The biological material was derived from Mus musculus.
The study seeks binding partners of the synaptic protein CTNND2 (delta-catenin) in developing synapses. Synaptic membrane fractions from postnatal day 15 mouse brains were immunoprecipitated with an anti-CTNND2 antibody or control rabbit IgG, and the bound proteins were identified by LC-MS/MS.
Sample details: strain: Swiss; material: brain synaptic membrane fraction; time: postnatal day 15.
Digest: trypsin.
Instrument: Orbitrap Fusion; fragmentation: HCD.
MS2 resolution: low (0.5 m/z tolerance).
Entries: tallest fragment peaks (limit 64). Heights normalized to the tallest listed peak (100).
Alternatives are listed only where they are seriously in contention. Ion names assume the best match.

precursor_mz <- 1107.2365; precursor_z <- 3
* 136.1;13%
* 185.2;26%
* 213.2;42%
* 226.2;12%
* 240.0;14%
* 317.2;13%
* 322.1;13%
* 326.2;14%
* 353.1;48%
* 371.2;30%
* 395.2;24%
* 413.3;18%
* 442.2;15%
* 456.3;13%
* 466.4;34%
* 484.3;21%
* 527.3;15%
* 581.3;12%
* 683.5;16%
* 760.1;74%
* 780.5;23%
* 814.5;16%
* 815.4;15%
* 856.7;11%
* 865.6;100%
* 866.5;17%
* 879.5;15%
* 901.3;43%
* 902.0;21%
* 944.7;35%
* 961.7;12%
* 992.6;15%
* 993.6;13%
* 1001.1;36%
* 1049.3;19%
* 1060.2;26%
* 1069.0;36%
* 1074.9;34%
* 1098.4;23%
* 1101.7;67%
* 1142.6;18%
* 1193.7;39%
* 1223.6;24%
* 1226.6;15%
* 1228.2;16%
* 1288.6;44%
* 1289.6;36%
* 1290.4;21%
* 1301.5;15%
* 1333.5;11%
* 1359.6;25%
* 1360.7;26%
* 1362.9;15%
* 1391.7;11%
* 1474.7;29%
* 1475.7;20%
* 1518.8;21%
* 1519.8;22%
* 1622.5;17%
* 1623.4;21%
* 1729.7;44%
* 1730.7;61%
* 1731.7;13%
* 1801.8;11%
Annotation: 185.2 -> b2-NH3; 317.2 -> y3; 456.3 -> b5-NH3; 760.1 -> y14^2; 780.5 -> b16^2; 865.6 -> b26-H3PO4^3; 879.5 -> y8; 901.3 -> b19-H3PO4^2 or b18^2; 992.6 -> y9; 1049.3 -> y20^2; 1074.9 -> precursor-H3PO4^3; 1223.6 -> b12; 1518.8 -> y14; 1519.8 -> y14 iso1; 1801.8 -> b18
Plausible peptides:
- NSSAITS(+79.97)PKGSLPPAALEPQTTVIHNPVDGIK (confidence 0.30)
- NSSAIT(+79.97)SPKGSLPPAALEPQTTVIHNPVDGIK (confidence 0.10)
- NSS(+79.97)AITSPKGSLPPAALEPQTTVIHNPVDGIK (confidence 0.10)
Observed mass: 3318.688 Da